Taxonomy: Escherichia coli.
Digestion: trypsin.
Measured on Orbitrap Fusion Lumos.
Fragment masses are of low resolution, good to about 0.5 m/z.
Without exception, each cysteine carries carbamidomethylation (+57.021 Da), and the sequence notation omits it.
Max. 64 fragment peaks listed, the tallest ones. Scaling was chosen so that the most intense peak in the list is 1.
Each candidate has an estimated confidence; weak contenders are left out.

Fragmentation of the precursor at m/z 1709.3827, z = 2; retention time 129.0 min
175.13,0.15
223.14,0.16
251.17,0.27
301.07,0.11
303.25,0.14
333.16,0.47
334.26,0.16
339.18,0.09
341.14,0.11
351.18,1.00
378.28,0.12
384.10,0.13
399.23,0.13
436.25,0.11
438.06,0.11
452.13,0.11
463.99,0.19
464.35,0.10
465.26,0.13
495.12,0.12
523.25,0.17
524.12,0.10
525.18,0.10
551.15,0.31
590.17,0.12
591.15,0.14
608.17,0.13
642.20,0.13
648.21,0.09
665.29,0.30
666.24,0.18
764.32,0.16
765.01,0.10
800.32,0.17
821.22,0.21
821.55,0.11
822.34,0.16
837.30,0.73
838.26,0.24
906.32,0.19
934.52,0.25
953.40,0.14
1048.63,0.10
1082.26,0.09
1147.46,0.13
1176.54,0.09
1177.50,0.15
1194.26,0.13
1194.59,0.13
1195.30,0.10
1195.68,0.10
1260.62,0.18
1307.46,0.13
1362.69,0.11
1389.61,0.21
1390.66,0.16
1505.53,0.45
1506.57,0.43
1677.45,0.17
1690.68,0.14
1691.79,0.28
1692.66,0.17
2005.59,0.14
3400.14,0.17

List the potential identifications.
NVHLSGGVGIGGVLEPLQANPTIIEDNCFIGAR
Confidence in the match: 99%

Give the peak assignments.
175.13 y1+
303.25 y3+
333.16 b3-H2O+
351.18 b3+
399.23 y4-NH3+
436.25 a4+
463.99 b4+
523.25 a5+
551.15 b5+
590.17 b6-H2O+
591.15 b6-NH3+
608.17 b6+
648.21 b7-NH3+
665.29 b7+
764.32 b8+
800.32 b17++
821.22 b9+
837.30 y7+
838.26 y7+ M+1
906.32 a10+
934.52 b10+
1048.63 b12+
1147.46 b13+
1176.54 y10-H2O+ or y21-H2O++
1177.50 y10-NH3+
1194.26 y10+
1260.62 b14+
1307.46 y11+
1389.61 b15+
1390.66 b15+ M+1
1505.53 y13+
1506.57 y13+ M+1
1690.68 y15+